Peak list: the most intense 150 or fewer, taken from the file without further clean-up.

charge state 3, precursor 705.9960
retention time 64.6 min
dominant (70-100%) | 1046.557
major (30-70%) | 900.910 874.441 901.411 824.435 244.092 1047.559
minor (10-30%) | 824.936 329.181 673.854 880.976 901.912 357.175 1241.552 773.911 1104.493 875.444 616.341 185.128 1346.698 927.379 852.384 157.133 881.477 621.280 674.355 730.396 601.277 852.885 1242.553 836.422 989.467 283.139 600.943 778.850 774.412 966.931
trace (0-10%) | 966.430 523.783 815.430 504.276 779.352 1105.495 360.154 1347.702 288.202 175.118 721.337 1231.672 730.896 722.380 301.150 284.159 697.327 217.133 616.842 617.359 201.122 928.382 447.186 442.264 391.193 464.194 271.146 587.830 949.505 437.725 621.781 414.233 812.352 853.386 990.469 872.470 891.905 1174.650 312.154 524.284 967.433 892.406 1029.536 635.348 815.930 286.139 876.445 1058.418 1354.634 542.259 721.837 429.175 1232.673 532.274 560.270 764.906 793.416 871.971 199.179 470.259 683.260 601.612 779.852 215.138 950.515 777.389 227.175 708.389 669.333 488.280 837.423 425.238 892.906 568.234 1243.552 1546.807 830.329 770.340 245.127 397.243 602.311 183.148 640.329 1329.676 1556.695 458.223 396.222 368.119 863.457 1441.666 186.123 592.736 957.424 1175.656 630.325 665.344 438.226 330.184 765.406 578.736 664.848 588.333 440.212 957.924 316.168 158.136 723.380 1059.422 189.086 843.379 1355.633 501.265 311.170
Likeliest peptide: ALMPFDSLHDDPC[Carbamidomethyl]LLTN[Deamidated]R [confident, 98%]
Formula: C91H142N24O30S2
Theoretical neutral mass: 2114.9765 Da
Precursor error: -4.9 ppm
Bond coverage: 15 of 17
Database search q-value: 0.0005
Organism: Mus musculus
Precursor neutral mass: 2114.966 Da
Ion assignments:
157.133,a2
158.136,a2 isotope
175.118,y1
185.128,b2
316.168,b3
360.154,int(PFD)
368.119,int(HDD)
391.193,y3
437.725,y7++
438.226,y7++ isotope
447.186,int(PFDS)
504.276,y4
560.270,int(PFDSL)
600.943,y15+++
601.277,y15+++ isotope
601.612,y15+++ 2nd isotope
617.359,y5
621.280,y10++
621.781,y10++ isotope
697.327,int(PFDSLH)
721.337,y12++
721.837,y12++ isotope
770.340,y13-NH3++
777.389,y6
778.850,y13++
779.352,y13++ isotope
779.852,y13++ 2nd isotope
843.379,y14-H2O++
852.384,y14++
852.885,y14++ isotope
853.386,y14++ 2nd isotope
874.441,y7
875.444,y7 isotope
876.445,y7 2nd isotope
891.905,y15-H2O++
892.406,y15-H2O++ isotope
892.906,y15-H2O++ 2nd isotope
900.910,y15++
901.411,y15++ isotope
901.912,y15++ 2nd isotope
957.424,y16-H2O++
957.924,y16-H2O++ isotope
966.430,y16++
966.931,y16++ isotope
967.433,y16++ 2nd isotope
989.467,y8
990.469,y8 isotope
1104.493,y9
1105.495,y9 isotope
1241.552,y10
1242.553,y10 isotope
1243.552,y10 2nd isotope
1354.634,y11
1355.633,y11 isotope
1441.666,y12
1556.695,y13

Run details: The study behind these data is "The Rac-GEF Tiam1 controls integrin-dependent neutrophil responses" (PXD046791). The analysed material came from Mus musculus. The sample: material: neutrophils; treatment: fMLP; bait GST-Rac1-G15A; extract: GST-Rac1-G15A pull-down, high-pH reversed-phase fractions. Digest: trypsin. Measured on Orbitrap Fusion Lumos (HCD).